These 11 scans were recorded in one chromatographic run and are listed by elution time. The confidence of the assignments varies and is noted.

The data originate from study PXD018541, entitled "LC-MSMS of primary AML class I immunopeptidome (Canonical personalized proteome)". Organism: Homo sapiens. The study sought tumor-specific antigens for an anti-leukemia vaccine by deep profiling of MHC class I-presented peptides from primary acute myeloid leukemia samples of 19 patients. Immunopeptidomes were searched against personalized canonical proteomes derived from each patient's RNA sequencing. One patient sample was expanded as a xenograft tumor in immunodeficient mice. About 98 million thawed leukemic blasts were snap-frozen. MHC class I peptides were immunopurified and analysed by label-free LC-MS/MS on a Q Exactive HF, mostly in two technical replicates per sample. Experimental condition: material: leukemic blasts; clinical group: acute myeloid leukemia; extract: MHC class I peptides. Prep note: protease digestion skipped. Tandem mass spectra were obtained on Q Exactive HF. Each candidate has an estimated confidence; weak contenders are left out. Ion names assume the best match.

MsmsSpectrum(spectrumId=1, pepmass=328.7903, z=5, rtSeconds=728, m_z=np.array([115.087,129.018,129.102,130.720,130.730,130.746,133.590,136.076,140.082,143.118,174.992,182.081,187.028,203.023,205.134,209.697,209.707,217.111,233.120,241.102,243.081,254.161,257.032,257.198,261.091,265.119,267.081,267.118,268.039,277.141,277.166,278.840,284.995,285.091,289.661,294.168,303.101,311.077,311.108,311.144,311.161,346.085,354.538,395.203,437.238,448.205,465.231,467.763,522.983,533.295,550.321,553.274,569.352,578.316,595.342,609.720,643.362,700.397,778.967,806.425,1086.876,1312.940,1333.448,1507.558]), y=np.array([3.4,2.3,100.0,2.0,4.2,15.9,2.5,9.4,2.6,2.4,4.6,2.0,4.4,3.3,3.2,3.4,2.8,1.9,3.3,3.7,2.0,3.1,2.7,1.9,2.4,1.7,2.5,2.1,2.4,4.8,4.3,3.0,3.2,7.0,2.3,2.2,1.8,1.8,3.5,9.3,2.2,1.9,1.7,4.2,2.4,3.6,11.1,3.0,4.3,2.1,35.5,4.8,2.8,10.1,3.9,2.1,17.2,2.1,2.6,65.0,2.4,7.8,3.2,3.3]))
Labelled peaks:
182.08 y1
553.27 y4
277.14 y4 2+
806.43 y6
467.76 y7 2+
294.17 b2
465.23 b4
233.12 b4 2+
578.32 b5
289.66 b5 2+
278.84 b7 3+
395.20 y6-NH3 2+
448.21 b4-NH3
643.36 b11-NH3 2+
437.24 a4
550.32 a5
136.08 imm. Y
Likeliest peptide: HRNGIKKPRSQRY
Confidence: almost certain
Mods: none
Precursor error: -1.7 ppm
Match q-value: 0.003
Species: Homo sapiens

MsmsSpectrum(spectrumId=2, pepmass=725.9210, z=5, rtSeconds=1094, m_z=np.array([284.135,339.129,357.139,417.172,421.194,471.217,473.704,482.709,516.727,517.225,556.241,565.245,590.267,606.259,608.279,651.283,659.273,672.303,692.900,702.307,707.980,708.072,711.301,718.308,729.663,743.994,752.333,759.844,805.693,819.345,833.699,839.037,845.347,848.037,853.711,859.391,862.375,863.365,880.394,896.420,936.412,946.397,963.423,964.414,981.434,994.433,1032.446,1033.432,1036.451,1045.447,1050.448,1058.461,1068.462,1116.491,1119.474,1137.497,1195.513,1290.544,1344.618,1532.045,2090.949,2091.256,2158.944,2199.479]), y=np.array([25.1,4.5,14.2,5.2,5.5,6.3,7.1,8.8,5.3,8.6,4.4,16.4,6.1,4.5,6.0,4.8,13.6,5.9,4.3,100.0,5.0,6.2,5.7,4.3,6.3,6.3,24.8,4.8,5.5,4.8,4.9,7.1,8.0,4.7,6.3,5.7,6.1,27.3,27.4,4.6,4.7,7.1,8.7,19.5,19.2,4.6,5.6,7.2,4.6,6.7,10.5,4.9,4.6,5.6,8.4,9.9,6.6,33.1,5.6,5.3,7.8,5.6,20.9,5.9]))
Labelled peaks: -
Likeliest peptide: not identified

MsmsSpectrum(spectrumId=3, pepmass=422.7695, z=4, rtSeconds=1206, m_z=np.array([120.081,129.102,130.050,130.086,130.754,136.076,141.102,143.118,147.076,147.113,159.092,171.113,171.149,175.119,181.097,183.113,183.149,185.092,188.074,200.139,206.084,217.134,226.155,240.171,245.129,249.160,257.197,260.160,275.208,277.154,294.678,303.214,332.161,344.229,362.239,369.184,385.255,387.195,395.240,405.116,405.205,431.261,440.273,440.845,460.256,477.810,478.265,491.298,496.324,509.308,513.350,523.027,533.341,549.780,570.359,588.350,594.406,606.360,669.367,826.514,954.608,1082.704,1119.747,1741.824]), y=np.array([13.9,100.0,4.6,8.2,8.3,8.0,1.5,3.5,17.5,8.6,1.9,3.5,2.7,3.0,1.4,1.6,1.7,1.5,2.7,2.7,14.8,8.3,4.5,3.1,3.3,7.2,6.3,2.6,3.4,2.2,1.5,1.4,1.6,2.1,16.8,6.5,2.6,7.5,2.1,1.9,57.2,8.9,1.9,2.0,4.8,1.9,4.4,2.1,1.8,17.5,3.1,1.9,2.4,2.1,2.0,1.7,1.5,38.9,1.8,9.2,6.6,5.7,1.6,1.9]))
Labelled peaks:
147.11 y1
275.21 y2
362.24 y3
509.31 y4
606.36 y5
257.20 b2
129.10 b2 2+
385.26 b4
513.35 b5
1082.70 b10
130.09 y1-NH3
344.23 y3-H2O
491.30 y4-H2O
294.68 y5-H2O 2+
240.17 b2-NH3
496.32 b5-NH3
533.34 b10-NH3 2+
200.14 int(AK)
217.13 int(PF-CO)
245.13 int(PF)
332.16 int(PFS)
460.26 int(PFSK)
120.08 imm. F
Likeliest peptide: KKGAKKKVVDPFSKK
Confidence: almost certain
Mods: none
Precursor error: -1.2 ppm
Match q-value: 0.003
Species: Homo sapiens

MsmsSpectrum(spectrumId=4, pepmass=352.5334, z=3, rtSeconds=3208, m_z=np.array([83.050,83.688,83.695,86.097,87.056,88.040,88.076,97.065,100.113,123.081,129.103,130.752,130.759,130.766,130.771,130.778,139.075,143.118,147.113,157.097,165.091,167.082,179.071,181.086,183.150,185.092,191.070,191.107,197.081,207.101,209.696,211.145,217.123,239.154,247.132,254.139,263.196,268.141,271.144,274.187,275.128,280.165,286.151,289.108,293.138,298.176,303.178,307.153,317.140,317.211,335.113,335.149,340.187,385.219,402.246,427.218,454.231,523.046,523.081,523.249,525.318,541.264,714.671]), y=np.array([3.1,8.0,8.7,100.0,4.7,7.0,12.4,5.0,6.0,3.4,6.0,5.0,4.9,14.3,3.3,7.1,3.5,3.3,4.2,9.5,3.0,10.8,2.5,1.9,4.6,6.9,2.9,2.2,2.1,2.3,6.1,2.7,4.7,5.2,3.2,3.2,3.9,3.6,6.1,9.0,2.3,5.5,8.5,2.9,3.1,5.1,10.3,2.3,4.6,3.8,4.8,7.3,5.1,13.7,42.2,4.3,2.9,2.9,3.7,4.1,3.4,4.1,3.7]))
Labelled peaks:
274.19 y2
402.25 y3
185.09 b2
298.18 b3
427.22 b4
541.26 b5
385.22 y3-NH3
167.08 b2-H2O
280.17 b3-H2O
523.25 b5-H2O
157.10 a2
183.15 int(PI-CO)
211.15 int(PI)
340.19 int(PIE)
454.23 int(PIEN)
86.10 imm. L/I
87.06 imm. N
Likeliest peptide: SPIENIQRV
Confidence: almost certain
Mods: none
Precursor error: +1.2 ppm
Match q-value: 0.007
Species: Homo sapiens

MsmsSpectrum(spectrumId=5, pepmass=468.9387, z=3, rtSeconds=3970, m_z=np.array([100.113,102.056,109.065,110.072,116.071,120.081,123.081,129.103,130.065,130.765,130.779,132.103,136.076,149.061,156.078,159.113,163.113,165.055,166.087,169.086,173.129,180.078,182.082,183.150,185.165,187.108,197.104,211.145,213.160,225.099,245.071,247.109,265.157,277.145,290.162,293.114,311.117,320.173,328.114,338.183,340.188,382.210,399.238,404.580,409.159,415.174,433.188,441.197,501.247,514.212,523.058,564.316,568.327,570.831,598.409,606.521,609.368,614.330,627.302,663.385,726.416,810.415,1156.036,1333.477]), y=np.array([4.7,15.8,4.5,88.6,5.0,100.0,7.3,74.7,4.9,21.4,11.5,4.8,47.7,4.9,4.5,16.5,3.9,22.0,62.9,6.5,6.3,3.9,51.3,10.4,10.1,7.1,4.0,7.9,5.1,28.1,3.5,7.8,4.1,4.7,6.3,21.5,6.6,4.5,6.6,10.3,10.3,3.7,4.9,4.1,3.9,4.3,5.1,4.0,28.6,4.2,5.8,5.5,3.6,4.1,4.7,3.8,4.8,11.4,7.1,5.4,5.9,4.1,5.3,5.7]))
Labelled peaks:
166.09 y1
265.16 y2
564.32 y5
663.39 y6
225.10 b2
338.18 b3
501.25 b4
614.33 b5
570.83 b10 2+
320.17 b3-H2O
197.10 a2
399.24 int(VKGN)
110.07 imm. H
120.08 imm. F
136.08 imm. Y
Likeliest peptide: HSLYLKVKGNVF
Confidence: almost certain
Mods: none
Precursor error: +1.2 ppm
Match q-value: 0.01
Species: Homo sapiens

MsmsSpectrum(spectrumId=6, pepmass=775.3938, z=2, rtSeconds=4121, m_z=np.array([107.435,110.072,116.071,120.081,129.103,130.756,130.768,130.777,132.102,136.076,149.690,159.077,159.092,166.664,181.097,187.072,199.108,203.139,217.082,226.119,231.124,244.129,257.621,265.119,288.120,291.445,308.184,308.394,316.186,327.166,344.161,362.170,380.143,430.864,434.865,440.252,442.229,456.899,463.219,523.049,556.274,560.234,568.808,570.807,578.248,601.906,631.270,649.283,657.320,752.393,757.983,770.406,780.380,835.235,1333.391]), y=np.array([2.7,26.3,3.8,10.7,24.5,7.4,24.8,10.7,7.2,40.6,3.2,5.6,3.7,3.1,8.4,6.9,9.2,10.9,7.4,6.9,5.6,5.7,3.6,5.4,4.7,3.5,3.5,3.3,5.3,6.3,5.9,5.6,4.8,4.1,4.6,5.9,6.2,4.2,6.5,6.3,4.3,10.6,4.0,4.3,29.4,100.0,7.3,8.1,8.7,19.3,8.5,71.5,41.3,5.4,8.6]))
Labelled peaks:
132.10 y1
203.14 y2
780.38 y7
244.13 b2
556.27 b5
657.32 b6
770.41 b7
226.12 b2-H2O
752.39 b7-H2O
288.12 int(TDA)
327.17 int(PQT)
344.16 int(PTY-H2O)
362.17 int(PTY)
380.14 int(YTD)
440.25 int(PQTI)
463.22 int(PTYT)
578.25 int(PTYTD)
649.28 int(PTYTDA)
136.08 imm. Y
Likeliest peptide: KDSPQTIPTYTDAL
Confidence: highly likely
Mods: none
Precursor error: +3.8 ppm
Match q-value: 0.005
Species: Homo sapiens

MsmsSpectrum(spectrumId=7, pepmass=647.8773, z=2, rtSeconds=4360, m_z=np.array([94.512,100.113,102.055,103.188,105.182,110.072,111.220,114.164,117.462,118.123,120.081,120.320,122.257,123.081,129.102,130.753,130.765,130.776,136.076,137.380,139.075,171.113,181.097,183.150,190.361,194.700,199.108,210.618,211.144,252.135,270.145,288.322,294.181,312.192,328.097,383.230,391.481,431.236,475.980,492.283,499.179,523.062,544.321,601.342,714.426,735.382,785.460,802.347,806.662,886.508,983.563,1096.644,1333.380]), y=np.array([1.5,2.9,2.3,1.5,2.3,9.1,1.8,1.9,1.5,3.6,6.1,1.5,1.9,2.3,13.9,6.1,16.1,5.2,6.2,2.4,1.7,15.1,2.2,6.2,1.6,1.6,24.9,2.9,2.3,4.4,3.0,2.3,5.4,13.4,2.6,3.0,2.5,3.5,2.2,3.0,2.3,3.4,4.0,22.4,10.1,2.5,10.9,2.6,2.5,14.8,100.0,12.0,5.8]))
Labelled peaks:
431.24 y5
544.32 y6
601.34 y7
714.43 y8
785.46 y9
886.51 y10
983.56 y11
492.28 y11 2+
1096.64 y12
199.11 b2
312.19 b3
181.10 b2-H2O
294.18 b3-H2O
171.11 a2
183.15 int(PL-CO)
211.14 int(PL)
252.14 int(PTA-H2O)
270.15 int(PTA)
383.23 int(LPTA)
Likeliest peptide: TPLPTALGLGGRAA
Confidence: almost certain
Mods: none
Precursor error: -0.3 ppm
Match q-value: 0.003
Species: Homo sapiens

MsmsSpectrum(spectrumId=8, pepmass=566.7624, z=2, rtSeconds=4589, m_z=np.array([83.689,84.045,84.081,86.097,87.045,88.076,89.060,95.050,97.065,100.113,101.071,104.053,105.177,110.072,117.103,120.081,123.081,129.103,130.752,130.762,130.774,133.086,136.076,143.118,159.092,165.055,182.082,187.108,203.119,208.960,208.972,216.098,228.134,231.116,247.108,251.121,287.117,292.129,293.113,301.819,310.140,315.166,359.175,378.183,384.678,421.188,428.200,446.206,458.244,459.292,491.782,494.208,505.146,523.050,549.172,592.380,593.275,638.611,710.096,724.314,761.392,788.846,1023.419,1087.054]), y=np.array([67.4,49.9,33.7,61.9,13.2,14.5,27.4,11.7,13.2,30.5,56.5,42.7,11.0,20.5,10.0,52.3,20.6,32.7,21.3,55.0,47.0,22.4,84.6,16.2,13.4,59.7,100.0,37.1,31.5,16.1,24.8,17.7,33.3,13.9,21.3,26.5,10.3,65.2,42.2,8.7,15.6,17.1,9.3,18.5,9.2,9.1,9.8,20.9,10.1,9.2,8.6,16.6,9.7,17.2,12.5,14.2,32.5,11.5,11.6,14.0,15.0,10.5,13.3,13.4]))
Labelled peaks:
182.08 y1
310.14 y2
494.21 b4
593.28 b5
724.31 b6
292.13 y2-H2O
293.11 y2-NH3
251.12 a2
315.17 int(SQV)
359.18 int(QVM)
446.21 int(MSQV)
458.24 int(QVMV)
84.05 imm. Q-NH3
101.07 imm. Q
104.05 imm. M
120.08 imm. F
136.08 imm. Y
Likeliest peptide: FMSQVMVQY
Confidence: highly likely
Mods: none
Precursor error: +0.8 ppm
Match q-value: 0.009
Species: Homo sapiens

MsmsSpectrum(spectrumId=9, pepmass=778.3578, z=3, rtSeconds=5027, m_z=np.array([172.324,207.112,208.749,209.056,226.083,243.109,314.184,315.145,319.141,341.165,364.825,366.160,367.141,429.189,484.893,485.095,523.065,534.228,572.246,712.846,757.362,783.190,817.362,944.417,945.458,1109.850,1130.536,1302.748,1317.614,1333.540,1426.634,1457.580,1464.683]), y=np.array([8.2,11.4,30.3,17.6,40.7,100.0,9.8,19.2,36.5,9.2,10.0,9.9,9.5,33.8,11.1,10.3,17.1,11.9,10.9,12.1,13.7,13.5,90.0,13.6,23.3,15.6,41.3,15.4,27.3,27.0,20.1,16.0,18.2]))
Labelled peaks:
319.14 y2
534.23 y4
817.36 y6
945.46 y7
1130.54 y9
243.11 b2
429.19 b3
226.08 b2-NH3
314.18 int(GQK)
315.15 int(QW)
Likeliest peptide: NQWQQGQFWGQKPWSQHY
Confidence: highly likely
Mods: none
Precursor error: -2.0 ppm
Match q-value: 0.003
Species: Homo sapiens

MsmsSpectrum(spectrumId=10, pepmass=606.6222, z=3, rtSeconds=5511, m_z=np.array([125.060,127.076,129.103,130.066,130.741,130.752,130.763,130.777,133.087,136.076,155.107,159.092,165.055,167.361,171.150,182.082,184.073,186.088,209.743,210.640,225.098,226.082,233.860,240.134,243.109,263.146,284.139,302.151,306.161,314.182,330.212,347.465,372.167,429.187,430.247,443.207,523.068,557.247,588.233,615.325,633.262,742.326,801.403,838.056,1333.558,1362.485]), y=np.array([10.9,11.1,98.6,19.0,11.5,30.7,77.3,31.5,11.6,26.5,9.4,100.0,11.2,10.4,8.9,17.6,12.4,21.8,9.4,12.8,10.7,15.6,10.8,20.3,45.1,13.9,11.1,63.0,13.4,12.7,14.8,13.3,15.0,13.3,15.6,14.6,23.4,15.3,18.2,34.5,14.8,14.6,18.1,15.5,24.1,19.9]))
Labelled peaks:
302.15 y2
430.25 y3
615.33 y5
801.40 y6
243.11 b2
429.19 b3
557.25 b4
742.33 b6
284.14 y2-H2O
225.10 b2-H2O
226.08 b2-NH3
314.18 int(GQK)
372.17 int(WGQ)
443.21 int(QWQ)
159.09 imm. W
Likeliest peptide: NQWQQGQFWGQKPW
Confidence: almost certain
Mods: none
Precursor error: +0.8 ppm
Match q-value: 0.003
Species: Homo sapiens

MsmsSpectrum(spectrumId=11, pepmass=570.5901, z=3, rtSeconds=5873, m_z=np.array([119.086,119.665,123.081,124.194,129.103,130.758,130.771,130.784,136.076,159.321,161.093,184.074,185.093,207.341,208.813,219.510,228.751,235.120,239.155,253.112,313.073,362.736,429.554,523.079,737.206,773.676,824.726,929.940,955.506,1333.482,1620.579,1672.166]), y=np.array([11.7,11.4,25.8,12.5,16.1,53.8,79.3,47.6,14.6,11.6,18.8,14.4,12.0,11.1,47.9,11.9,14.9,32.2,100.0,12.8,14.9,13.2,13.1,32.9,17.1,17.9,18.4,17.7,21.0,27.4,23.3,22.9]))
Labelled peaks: -
Likeliest peptide: no reliable match